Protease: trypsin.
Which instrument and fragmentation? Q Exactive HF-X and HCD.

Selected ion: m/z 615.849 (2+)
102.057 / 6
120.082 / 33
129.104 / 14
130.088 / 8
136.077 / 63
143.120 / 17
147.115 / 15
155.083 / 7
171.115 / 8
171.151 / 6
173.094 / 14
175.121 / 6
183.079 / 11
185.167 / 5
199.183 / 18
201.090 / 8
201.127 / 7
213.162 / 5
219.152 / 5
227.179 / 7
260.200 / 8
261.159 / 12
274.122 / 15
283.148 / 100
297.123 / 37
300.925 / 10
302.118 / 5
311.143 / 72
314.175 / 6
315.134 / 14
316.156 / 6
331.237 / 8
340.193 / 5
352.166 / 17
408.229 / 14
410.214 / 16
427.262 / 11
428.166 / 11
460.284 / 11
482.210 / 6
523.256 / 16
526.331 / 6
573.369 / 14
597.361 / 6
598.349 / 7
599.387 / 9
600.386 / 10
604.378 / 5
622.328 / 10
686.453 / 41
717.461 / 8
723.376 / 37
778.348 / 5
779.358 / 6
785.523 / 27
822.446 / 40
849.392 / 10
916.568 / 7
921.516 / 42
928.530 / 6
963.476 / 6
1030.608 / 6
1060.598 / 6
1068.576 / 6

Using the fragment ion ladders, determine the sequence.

The precursor, m/z 615.849 with charge state 2+, has neutral mass 1229.683 Da.

y ions: C-terminus first, starting mass water plus a proton (19.018):
y1 147.115: +128.097 = K
y2 260.200: +113.085 = L/I
y3 331.237: +71.037 = A
y4 460.284: +129.047 = E
y5 573.369: +113.085 = L/I
y6 686.453: +113.084 = L/I
y7 785.523: +99.070 = V
y8 916.568: +131.045 = M
y9 1030.608: +114.040 = N
The gap from the last y ion to the whole peptide (MH+) is 200.08, which corresponds to a gap that could be A + E

Stepping through the b ions from the N-terminus, beginning from a proton (1.007):
b2 201.090: +200.083 = a gap that could be A + E
b3 315.134: +114.044 = N

Result: (200.083 Da)NMVLLEALK, incomplete where a mass is shown. L is written for L/I.

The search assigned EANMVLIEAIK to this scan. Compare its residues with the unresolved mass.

EA accounts for the 200.083 gap (calc. 200.080).
Total: 1229.669 Da calculated, 1229.683 Da from the precursor.

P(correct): 0.99
Peak assignments:
- 686.453: y6
- 297.123: b3-H2O
- 785.523: y7
- 147.115: y1
- 315.134: b3
- 173.094: a2
- 129.104: y1-H2O
- 573.369: y5
- 183.079: b2-H2O
- 460.284: y4
- 427.262: int(LIEA)
- 428.166: b4-H2O
- 331.237: y3
- 130.088: y1-NH3
- 201.090: b2
- 260.200: y2
- 916.568: y8
- 1030.608: y9
- 102.057: a1
- 314.175: int(IEA)
Looks chimeric with: YFVVTVDFNK (2+), giving y2 261.159, b2 311.143, y3 408.229, b3 410.214, y4 523.256, y5 622.328, y6 723.376, y7 822.446, y8 921.516